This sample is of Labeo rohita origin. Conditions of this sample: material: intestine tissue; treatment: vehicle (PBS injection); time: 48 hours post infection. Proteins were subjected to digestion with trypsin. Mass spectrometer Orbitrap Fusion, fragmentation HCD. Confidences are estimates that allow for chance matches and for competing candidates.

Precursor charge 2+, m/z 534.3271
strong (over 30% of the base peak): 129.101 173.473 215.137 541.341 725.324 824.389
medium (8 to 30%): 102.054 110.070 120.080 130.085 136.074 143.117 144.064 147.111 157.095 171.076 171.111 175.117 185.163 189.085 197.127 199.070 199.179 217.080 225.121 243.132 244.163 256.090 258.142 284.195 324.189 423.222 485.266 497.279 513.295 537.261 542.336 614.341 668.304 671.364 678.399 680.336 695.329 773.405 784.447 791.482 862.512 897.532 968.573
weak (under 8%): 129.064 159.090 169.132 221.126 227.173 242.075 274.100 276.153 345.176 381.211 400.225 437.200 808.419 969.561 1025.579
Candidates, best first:
- VALIEAGGIPK | confident, 99%
PTMs: none
Precursor error: +0.9 ppm
Matched intensity: 21%
Bond coverage: 6 of 10
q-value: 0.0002
Neutral mass: 1066.640 Da
Residues whose order the peaks leave open: E5-I9
Ions assigned:
- immonium E, 102.05
- y(1)-18, 129.10
- y(1)-17, 130.09
- a(2), 143.12
- y(1), 147.11
- b(2), 171.11
- y(2), 244.16
- b(3), 284.20
- y(7), 671.36
- y(8), 784.45
- y(9), 897.53
- y(10), 968.57
Another precursor seems to contribute: ELVGMNFEK (2+, m/z 533.77): b(2) 243.13, y(2) 276.15, y(3) 423.22, y(4) 537.26, y(5) 668.30, y(6) 725.32, y(7) 824.39